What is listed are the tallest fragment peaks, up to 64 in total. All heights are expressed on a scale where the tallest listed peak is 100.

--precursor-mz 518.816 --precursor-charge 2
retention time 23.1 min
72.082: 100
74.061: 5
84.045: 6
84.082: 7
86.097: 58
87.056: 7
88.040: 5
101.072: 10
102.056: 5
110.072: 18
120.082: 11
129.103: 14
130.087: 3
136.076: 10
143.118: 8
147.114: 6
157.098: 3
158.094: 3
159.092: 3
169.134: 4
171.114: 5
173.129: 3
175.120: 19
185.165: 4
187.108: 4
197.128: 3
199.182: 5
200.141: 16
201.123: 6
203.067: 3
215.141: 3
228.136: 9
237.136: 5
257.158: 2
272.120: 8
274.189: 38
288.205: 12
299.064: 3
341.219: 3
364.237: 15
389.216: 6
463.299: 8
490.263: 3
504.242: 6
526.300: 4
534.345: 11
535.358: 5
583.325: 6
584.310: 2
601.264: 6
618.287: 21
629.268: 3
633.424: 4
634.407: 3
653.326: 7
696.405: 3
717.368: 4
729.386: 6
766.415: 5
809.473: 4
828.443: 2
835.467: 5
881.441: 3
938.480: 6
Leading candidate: (+57.02)-AVLLGPPGAGK - 65%
Measured neutral mass: 1035.617 Da
Interpreted peaks: 72.082 [immonium V]; 84.082 [immonium K-NH3]; 86.097 [immonium L/I]; 101.072 [a1+]; 129.103 [y1-H2O+]; 130.087 [y1-NH3+]; 147.114 [y1+]; 187.108 [y2-NH3+]; 200.141 [a2+]; 228.136 [b2+]; 341.219 [b3+]; 526.300 [y6+]; 583.325 [y7+]; 696.405 [y8+]

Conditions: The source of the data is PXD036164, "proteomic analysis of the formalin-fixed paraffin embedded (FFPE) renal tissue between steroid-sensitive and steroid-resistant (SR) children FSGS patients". organism=Homo sapiens. Cleavage enzyme: trypsin. Spectra were acquired by HCD fragmentation; the instrument was Q Exactive HF.